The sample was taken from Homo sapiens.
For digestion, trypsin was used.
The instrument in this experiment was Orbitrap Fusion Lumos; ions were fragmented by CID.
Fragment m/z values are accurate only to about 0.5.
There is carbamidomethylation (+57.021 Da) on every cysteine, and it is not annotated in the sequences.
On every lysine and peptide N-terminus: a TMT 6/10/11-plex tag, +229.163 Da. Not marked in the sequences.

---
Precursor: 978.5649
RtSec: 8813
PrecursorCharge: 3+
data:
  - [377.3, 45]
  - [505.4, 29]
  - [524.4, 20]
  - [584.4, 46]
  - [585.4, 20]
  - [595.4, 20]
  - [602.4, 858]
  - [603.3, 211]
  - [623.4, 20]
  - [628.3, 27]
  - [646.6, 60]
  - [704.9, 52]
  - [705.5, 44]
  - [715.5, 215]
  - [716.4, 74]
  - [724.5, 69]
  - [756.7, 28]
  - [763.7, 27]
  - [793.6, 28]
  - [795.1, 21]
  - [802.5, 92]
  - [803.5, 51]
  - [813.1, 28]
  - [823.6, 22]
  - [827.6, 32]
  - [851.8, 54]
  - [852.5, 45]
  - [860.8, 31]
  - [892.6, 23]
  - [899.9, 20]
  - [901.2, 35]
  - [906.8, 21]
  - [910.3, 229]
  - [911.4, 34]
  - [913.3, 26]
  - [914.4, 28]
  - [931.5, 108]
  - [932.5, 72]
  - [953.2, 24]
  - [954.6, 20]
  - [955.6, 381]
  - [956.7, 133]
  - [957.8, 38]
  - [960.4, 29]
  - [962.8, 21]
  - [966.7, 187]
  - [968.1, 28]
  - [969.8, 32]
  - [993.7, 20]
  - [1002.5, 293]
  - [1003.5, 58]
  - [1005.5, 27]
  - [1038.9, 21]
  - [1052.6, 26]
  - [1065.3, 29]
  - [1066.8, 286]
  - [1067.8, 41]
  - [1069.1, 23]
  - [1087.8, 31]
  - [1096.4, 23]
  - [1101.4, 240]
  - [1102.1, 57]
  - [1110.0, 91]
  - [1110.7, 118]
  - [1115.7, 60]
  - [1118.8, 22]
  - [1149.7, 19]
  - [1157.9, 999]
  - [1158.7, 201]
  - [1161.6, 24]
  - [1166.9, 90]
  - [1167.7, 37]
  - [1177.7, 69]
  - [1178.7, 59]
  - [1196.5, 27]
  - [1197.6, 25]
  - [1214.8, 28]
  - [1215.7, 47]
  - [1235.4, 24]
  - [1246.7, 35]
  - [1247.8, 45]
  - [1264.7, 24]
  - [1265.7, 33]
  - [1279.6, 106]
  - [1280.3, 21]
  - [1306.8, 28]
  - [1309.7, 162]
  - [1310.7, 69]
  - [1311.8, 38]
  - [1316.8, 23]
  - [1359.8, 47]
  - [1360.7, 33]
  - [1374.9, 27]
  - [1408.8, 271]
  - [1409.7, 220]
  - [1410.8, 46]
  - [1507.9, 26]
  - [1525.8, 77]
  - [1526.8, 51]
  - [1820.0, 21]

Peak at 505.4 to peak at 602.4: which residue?
Taking the difference yields 97.0, in agreement with proline (P), residue mass 97.1.

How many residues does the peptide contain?
Number of residues: 27.

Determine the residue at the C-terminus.
R = arginine.

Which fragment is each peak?
y3 +TTR 377.3 | y5 +GA 505.4 | y6 +P 602.4 | y7 +L 715.5 | y8 +S 802.5 | y9 +E 931.5 | y10 +A 1002.5 | y11 +L 1115.7 | y12 +V 1214.8 | y15 +PTL 1525.8 | y15++ 763.7 | y16++ +V 813.1 | b4 628.3 | b6 +QA 827.6 | b7 +Q 955.6 | b8 +P 1052.6 | b11 +GSI 1309.7 | b12 +V 1408.8 | b16++ 910.3 | b17++ +L 966.7 | b19++ +AE 1066.8 | b20++ +S 1110.0 | b21++ +L 1166.9 | b24++ +PGA 1279.6 | y6-H2O 584.4 | y15-H2O 1507.9 | b20-H2O++ 1101.4 | b21-H2O++ 1157.9 | y6-H2O iso1 585.4 | y6 iso1 603.3 | y7 iso1 716.4 | y8 iso1 803.5 | b7 iso1 956.7 | y10 iso1 1003.5 | b11 iso1 1310.7 | b12 iso1 1409.7 | y15 iso1 1526.8

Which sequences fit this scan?
LTALQAQPGSIVPTLVLAESLPGATTR (99%)